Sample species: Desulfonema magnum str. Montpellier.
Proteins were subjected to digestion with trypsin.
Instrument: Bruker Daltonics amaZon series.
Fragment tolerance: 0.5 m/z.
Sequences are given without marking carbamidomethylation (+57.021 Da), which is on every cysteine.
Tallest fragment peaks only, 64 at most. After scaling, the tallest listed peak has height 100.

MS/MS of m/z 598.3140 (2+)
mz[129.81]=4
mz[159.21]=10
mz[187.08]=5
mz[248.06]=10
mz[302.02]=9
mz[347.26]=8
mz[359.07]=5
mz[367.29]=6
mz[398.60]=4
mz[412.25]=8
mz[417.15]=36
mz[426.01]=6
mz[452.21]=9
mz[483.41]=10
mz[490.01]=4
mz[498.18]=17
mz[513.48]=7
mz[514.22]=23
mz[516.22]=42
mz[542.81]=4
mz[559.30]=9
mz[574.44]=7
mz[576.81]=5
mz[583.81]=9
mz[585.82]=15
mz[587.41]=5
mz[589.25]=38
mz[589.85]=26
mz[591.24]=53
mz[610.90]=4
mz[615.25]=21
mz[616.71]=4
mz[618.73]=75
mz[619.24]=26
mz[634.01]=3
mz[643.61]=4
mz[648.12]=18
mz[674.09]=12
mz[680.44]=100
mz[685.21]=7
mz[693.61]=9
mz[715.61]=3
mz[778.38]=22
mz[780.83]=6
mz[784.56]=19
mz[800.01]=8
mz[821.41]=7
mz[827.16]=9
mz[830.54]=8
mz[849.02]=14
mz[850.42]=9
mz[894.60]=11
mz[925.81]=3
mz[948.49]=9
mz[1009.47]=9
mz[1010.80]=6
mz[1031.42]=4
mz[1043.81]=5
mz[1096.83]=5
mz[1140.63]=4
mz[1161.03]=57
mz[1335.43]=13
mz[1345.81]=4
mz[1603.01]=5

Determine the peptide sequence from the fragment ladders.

Neutral precursor mass: 1194.613 Da, from m/z 598.3140 at charge 2+.

y series (read from the C-terminus; start 19.018, water plus a proton):
y2 248.06: +229.04 = a mass that would fit D + N, or K/Q + T
y3 347.26: +99.20 = V
y 680.44: +333.18 = a mass that would fit F + W, or M(+15.99) + W
y 894.60: +214.16 = a mass that would fit D + V, or L/I + T
y 1009.47: +114.87 = D
From the final y ion to the full peptide (MH+): 186.15 = a mass that would fit W, or A + D, or E + G, or S + V

In the b series, reading runs from the N-terminus and begins at a proton (1.007):
b 187.08: +186.07 = a mass that would fit W, or A + D, or E + G, or S + V
b 302.02: +114.94 = D
b 417.15: +115.13 = D
b 516.22: +99.07 = V
b 615.25: +99.03 = V
b 778.38: +163.13 = Y
b 948.49: +170.11 = a mass that would fit A + V, or G + L/I
What remains between the final b ion and the whole peptide (MH+, less water)? 229.12 = a mass that would fit D + N, or K/Q + T

Given the precursor mass, the b ion at 778.38 and the y ion at 347.26 break bonds that are 70.99 apart: A

Together the steps give <186.07>DDVVYAV<229.04>, with each open stretch written as its mass.

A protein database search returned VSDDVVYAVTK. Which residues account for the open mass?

186.07: VS, 186.100 by calculation
229.04: TK, 229.143 by calculation
Peptide mass: 1194.613 Da (calculated).

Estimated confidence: 99%
Ion assignments:
680.44	y6
516.22	b5
589.25	prec-H2O++
417.15	b4
778.38	b7
615.25	b6
498.18	b5-H2O
894.60	y8
159.21	a2
248.06	y2
1009.47	y9
948.49	b9
302.02	b3
347.26	y3
821.41	a8
187.08	b2
1031.42	b10-H2O